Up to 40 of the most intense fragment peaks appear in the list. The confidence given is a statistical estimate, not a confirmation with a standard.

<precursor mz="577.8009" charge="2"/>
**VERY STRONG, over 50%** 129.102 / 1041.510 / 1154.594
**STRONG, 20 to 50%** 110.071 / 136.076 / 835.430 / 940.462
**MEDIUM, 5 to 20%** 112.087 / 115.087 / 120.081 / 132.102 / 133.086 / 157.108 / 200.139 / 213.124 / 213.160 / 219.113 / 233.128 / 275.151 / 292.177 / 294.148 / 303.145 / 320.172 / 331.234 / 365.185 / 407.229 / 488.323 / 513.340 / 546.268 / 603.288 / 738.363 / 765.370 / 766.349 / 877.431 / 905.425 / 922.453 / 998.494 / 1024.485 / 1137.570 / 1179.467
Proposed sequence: RYPEGYRTL
ID confidence: 0.99
Modified residues: none; Elemental formula: C52H79N15O15; Calculated mass: 1153.5880 Da; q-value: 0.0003
Matched peaks: 112.087 R-NH3 immonium | 132.102 y1 | 136.076 Y immonium | 292.177 a2 | 303.145 b2-NH3 | 320.172 b2 | 546.268 b4 | 603.288 b5 | 766.349 b6 | 835.430 y7 | 905.425 b7-NH3 | 922.453 b7 | 998.494 y8 | 1154.594 precursor

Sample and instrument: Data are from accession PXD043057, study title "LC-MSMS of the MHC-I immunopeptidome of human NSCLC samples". Source species: Homo sapiens. No protease was used to prepare these peptides. MS/MS acquired on orbitrap.